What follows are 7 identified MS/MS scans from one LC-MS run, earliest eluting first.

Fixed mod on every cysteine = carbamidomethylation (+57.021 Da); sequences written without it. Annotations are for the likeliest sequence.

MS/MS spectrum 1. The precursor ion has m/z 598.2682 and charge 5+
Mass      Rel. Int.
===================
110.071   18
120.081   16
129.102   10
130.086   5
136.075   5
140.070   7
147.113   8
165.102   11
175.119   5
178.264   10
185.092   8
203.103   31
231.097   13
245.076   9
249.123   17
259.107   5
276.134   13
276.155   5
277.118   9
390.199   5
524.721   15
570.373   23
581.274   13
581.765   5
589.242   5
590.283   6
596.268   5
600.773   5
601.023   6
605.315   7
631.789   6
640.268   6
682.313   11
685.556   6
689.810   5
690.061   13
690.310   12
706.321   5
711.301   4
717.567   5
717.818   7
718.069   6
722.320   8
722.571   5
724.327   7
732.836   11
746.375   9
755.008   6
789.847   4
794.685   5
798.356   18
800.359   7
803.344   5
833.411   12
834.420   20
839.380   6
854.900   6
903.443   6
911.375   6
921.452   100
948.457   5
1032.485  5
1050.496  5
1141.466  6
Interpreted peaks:
147.113 y1
276.155 y2
390.199 y3
746.375 y6
833.411 y7
631.789 y11^2
682.313 y12^2
732.836 y13^2
798.356 y14^2
854.900 y15^2
800.359 y21^3
231.097 b2
1141.466 b10
129.102 y1-H2O
130.086 y1-NH3
724.327 y13-NH3^2
789.847 y14-NH3^2
803.344 b14-H2O^2
203.103 a2
110.071 immonium H
834.420 y7 M+1
Proposed peptide: TEDEIHEDTAHLMTTSNNNSNNKNEK as its M+1 isotope [confident]
Theoretical neutral mass: 2985.3006 Da; Backbone bonds with an ion: 13 of 25; Residues whose order the peaks leave open: T1-E2, D3-I5, H6-A10, S16-N19, N21-K23

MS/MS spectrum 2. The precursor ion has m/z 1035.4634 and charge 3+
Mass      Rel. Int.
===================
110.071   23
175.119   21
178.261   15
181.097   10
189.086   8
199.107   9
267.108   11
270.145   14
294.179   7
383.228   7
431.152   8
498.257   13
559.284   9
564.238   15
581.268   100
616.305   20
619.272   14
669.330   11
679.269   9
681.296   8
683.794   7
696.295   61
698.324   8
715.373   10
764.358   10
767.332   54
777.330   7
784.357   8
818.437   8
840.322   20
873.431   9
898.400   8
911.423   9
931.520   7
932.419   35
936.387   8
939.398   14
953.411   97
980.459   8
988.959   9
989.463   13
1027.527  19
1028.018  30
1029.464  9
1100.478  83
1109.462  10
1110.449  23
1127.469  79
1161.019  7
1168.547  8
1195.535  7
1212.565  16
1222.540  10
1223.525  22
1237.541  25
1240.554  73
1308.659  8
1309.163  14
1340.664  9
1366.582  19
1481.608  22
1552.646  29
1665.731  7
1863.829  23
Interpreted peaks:
175.119 y1
581.268 y4
696.295 y5
767.332 y6
953.411 y7
1100.478 y8
1237.541 y9
619.272 y9^2
1366.582 y10
683.794 y10^2
1481.608 y11
1552.646 y12
1665.731 y13
1863.829 y15
932.419 y15^2
988.959 y16^2
189.086 b2
784.357 b8
898.400 b9
1127.469 b11
564.238 b11^2
1240.554 b12
679.269 y5-NH3
936.387 y7-NH3
270.145 b3-H2O
1109.462 b11-H2O
1110.449 b11-NH3
1222.540 b12-H2O
1223.525 b12-NH3
1195.535 b22-H2O^2
1212.565 a12
1029.464 precursor-NH3^3
181.097 PT-H2O internal
199.107 PT internal
267.108 EH internal
383.228 PTIA internal
431.152 SNND internal
498.257 PTIAD internal
110.071 immonium H
989.463 y16^2 M+1
Proposed peptide: STVSANHSNNDIPTIADEHFWADNYER as its M+1 isotope [confident]
Theoretical neutral mass: 3102.3704 Da; Backbone bonds with an ion: 16 of 26; Residues whose order the peaks leave open: S1-T2, V3-S8, N10-D11, P13-T14, N24-E26

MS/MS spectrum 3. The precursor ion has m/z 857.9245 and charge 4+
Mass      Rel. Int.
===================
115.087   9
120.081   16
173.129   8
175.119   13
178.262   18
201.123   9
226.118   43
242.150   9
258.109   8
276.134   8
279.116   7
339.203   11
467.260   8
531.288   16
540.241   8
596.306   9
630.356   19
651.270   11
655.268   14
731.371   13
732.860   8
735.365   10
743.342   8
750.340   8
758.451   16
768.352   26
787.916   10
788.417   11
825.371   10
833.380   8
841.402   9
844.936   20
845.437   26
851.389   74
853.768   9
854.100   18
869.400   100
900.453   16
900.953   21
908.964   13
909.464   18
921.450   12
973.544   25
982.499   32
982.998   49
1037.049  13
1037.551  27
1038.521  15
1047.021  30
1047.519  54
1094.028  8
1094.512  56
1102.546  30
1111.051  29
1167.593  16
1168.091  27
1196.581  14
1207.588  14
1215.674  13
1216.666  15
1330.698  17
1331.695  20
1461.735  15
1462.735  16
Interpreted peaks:
175.119 y1
531.288 y4
630.356 y5
758.451 y6
973.544 y8
1215.674 y10
1330.698 y11
1461.735 y12
731.371 y12^2
787.916 y13^2
844.936 y14^2
908.964 y15^2
982.499 y16^2
1047.021 y17^2
1111.051 y18^2
1167.593 y19^2
853.768 y21^3
201.123 b2
540.241 b5
655.268 b6
768.352 b7
869.400 b8
1094.512 b10
1207.588 b11
900.453 y15-NH3^2
1102.546 y18-NH3^2
750.340 b7-H2O
851.389 b8-H2O
173.129 a2
841.402 a8
226.118 PQ internal
242.150 QI internal
258.109 QE internal
276.134 FQ internal
339.203 PQI internal
467.260 PQIQ internal
596.306 PQIQE internal
120.081 immonium F
788.417 y13^2 M+1
845.437 y14^2 M+1
854.100 y21^3 M+1
900.953 y15-NH3^2 M+1
909.464 y15^2 M+1
982.998 y16^2 M+1
1047.519 y17^2 M+1
1168.091 y19^2 M+1
1331.695 y11 M+1
1462.735 y12 M+1
Proposed peptide: TVSHDDLTPQIQEFQNLMDLESQKVENIR as its M+1 isotope [confident]
Theoretical neutral mass: 3426.6725 Da; Backbone bonds with an ion: 20 of 28; Residues whose order the peaks leave open: T1-V2, S3-D5, P9-Q10, L20-E21, S22-Q23, E26-I28

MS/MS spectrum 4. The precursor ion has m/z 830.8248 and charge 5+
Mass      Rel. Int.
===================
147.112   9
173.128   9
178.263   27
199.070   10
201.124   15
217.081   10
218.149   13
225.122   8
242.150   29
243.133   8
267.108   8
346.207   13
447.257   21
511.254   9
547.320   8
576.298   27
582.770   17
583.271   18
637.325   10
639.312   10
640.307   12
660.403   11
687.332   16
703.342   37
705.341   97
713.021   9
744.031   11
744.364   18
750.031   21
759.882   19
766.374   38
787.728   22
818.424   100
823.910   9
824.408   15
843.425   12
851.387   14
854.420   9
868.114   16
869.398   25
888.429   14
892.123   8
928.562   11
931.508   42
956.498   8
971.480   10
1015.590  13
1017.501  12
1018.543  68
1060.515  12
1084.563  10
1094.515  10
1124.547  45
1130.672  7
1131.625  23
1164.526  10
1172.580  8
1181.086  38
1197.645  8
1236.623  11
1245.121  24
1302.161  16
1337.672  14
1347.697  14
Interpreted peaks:
147.112 y1
218.149 y2
346.207 y3
447.257 y4
576.298 y5
705.341 y6
818.424 y7
931.508 y8
1018.543 y9
1131.625 y10
1347.697 y12
267.108 b2
637.325 b5
766.374 b6
1164.526 b9
582.770 b9^2
639.312 b10^2
703.342 b11^2
759.882 b12^2
823.910 b13^2
888.429 b14^2
1060.515 b17^2
1124.547 b18^2
750.031 b18^3
1181.086 b19^2
787.728 b19^3
1245.121 b20^2
868.114 b21^3
201.124 y2-NH3
687.332 y6-H2O
1172.580 b19-NH3^2
199.070 ES-H2O internal
217.081 ES internal
225.122 EL-H2O internal
242.150 LQ internal
243.133 EL internal
640.307 PWDLQ internal
583.271 b9^2 M+1
824.408 b13^2 M+1
Proposed peptide: HEKELEPWDLQLQEKESQIQLAESELSLLEETQAK as its M+1 isotope [confident]
Theoretical neutral mass: 4148.0801 Da; Backbone bonds with an ion: 25 of 34; Residues whose order the peaks leave open: H1-E2, K3-L5, P7-D9, K15-S17, A22-E23, S24-E25

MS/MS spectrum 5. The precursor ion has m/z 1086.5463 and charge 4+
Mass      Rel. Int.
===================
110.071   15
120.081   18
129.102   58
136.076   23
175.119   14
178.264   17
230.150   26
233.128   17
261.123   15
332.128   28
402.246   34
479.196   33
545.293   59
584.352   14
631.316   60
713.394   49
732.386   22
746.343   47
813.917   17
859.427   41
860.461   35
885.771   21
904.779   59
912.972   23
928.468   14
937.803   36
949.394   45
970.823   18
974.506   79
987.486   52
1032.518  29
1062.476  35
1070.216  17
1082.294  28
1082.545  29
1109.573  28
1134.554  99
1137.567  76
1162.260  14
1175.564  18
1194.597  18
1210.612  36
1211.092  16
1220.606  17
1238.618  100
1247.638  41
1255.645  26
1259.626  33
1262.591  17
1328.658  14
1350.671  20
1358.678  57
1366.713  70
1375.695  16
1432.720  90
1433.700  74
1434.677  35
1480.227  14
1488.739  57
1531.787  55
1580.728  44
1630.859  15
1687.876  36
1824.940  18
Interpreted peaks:
175.119 y1
402.246 y3
631.316 y5
746.343 y6
859.427 y7
987.486 y8
1134.554 y9
1247.638 y10
1375.695 y11
1432.720 y12
1531.787 y13
1630.859 y14
1687.876 y15
1824.940 y16
912.972 y16^2
1358.678 y24^2
1488.739 y26^2
584.352 b5
713.394 b6
860.461 b7
974.506 b8
1137.567 b9
1238.618 b10
1366.713 b11
732.386 b12^2
813.917 b13^2
1259.626 b21^2
885.771 b22^3
904.779 b23^3
937.803 b24^3
970.823 b25^3
1032.518 b27^3
1070.216 b28^3
1480.227 y26-NH3^2
120.081 b2-NH3^2
1220.606 b10-H2O
1109.573 a9
230.150 TK internal
233.128 PY-CO internal
261.123 PY internal
110.071 immonium H
136.076 immonium Y
Proposed peptide: RVTNLEFNYTKPYPNFEASFVHGVVGQLFQIDNDNIR as its M+1 isotope [confident]
Theoretical neutral mass: 4341.1607 Da; Backbone bonds with an ion: 23 of 36; Residues whose order the peaks leave open: R1-L5, P14-V21, N33-D34, N35-I36

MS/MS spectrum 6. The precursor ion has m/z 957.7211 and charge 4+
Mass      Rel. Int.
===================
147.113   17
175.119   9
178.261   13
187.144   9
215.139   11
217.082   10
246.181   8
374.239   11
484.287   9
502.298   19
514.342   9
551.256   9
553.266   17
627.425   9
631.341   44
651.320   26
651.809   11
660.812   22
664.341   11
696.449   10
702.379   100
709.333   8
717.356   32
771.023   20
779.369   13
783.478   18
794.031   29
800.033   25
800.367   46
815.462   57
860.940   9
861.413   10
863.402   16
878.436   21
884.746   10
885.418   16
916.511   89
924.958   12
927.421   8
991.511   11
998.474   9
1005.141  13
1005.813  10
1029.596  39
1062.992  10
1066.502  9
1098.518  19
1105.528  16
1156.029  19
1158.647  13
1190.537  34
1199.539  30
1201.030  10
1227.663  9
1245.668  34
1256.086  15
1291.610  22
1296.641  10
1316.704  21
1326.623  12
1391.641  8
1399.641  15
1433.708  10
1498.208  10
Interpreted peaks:
147.113 y1
246.181 y2
374.239 y3
502.298 y4
631.341 y5
702.379 y6
815.462 y7
916.511 y8
1029.596 y9
1158.647 y10
1245.668 y11
1316.704 y12
651.320 b5
863.402 b7
1105.528 b9
553.266 b9^2
660.812 b11^2
1433.708 b12
717.356 b12^2
924.958 b16^2
998.474 b17^2
1062.992 b18^2
1098.518 b19^2
1156.029 b20^2
771.023 b20^3
1199.539 b21^2
800.033 b21^3
1256.086 b22^2
1291.610 b23^2
861.413 b23^3
1399.641 b25^2
484.287 y4-H2O
1227.663 y11-H2O
651.809 b11-H2O^2
1190.537 b21-H2O^2
1498.208 b27-NH3^2
187.144 LT-CO internal
215.139 LT internal
217.082 ES internal
800.367 b21^3 M+1
Proposed peptide: LRDHEPDLESQISKAEM(+15.99)EADSLASELTLAEQQVK as its M+1 isotope [confident]
Theoretical neutral mass: 3825.8578 Da; Backbone bonds with an ion: 23 of 33; Residues whose order the peaks leave open: L1-E5, P6-D7, L8-E9, S10-Q11, S13-E16

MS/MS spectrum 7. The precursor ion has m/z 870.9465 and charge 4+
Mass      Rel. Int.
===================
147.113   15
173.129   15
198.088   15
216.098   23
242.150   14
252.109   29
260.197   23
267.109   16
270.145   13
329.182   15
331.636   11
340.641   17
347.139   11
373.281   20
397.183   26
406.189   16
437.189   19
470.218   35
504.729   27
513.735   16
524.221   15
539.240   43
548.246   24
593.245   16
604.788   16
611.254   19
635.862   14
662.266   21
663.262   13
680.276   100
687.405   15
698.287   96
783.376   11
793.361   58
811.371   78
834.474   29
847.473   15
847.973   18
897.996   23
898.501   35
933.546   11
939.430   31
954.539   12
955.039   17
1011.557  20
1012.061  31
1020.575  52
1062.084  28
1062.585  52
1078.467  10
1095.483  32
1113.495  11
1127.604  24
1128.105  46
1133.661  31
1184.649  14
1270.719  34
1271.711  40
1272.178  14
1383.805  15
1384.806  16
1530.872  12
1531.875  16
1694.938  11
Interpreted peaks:
147.113 y1
260.197 y2
373.281 y3
687.405 y6
834.474 y7
933.546 y8
1020.575 y9
1133.661 y10
1270.719 y11
635.862 y11^2
1383.805 y12
1530.872 y13
847.473 y14^2
897.996 y15^2
954.539 y16^2
1011.557 y17^2
1062.084 y18^2
1127.604 y19^2
252.109 b2
437.189 b4
524.221 b5
611.254 b6
698.287 b7
811.371 b8
406.189 b8^2
939.430 b9
470.218 b9^2
513.735 b10^2
1113.495 b11
593.245 b6-H2O
680.276 b7-H2O
340.641 b7-H2O^2
793.361 b8-H2O
397.183 b8-H2O^2
504.729 b10-H2O^2
1095.483 b11-H2O
548.246 b11-H2O^2
604.788 b12-H2O^2
783.376 a8
198.088 QS-H2O internal
216.098 QS internal
242.150 IQ internal
329.182 SIQ internal
347.139 MTN internal
847.973 y14^2 M+1
898.501 y15^2 M+1
955.039 y16^2 M+1
1012.061 y17^2 M+1
1062.585 y18^2 M+1
1128.105 y19^2 M+1
1271.711 y11 M+1
1384.806 y12 M+1
1531.875 y13 M+1
Proposed peptide: NHGQSSSIQSSLMTNLTYFLHLSVFNAELLK as its M+1 isotope [confident]
Theoretical neutral mass: 3478.7555 Da; Backbone bonds with an ion: 26 of 30; Residues whose order the peaks leave open: N1-H2, G3-Q4, N26-E28

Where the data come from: This sample is of Saccharomyces cerevisiae origin. Experimental condition: material: recombinant full-length Sgo1 with condensin holo-complex; treatment: BS3 crosslinking; extract: gel band, GluC then trypsin digest. The protease here was trypsin. The measurements were made on Orbitrap Fusion Lumos.